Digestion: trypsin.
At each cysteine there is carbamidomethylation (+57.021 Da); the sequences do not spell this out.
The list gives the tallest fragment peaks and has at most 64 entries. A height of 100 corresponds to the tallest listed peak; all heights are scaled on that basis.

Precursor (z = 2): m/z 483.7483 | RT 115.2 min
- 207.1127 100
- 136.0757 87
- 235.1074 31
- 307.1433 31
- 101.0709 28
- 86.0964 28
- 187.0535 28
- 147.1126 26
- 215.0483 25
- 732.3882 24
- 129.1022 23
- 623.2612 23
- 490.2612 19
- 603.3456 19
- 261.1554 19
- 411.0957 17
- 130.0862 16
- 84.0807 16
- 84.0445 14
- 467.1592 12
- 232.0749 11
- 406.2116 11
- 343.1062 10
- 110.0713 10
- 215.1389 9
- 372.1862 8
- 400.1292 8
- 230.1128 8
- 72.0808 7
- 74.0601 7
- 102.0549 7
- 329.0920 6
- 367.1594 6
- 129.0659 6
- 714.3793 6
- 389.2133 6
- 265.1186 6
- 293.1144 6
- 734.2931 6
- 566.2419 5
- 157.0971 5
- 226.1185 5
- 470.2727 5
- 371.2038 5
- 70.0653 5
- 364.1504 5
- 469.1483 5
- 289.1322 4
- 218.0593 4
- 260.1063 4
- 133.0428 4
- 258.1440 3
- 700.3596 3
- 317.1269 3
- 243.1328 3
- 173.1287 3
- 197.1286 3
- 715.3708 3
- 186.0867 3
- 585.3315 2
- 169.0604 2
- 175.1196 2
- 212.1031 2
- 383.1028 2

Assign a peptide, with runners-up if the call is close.
- AYELTQNK | 99%

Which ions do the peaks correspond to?
147.11 y1, 261.16 y2, 389.21 y3, 490.26 y4, 603.35 y5, 732.39 y6, 235.11 b2, 364.15 b3, 129.10 y1-H2O, 130.09 y1-NH3, 371.20 y3-H2O, 372.19 y3-NH3, 585.33 y5-H2O, 714.38 y6-H2O, 207.11 a2, 197.13 internal LT-H2O, 212.10 internal TQ-H2O, 215.14 internal LT, 230.11 internal TQ, 243.13 internal EL, 265.12 internal YE-CO, 293.11 internal YE, 74.06 Imm-T, 84.04 Imm-E-H2O, 84.08 Imm-K-NH3, 86.10 Imm-L/I, 101.07 Imm-Q, 102.05 Imm-E, 136.08 Imm-Y

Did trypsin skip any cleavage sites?
No.

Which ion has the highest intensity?
For m/z 207.1127, the assignment is a2: the first 2 residues (AY), charge 1+, minus CO.

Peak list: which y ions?
y1, y2, y3, y4, y5 and y6.

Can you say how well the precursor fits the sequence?
The mass error is +0.2 ppm, as the calculated m/z is 483.7482.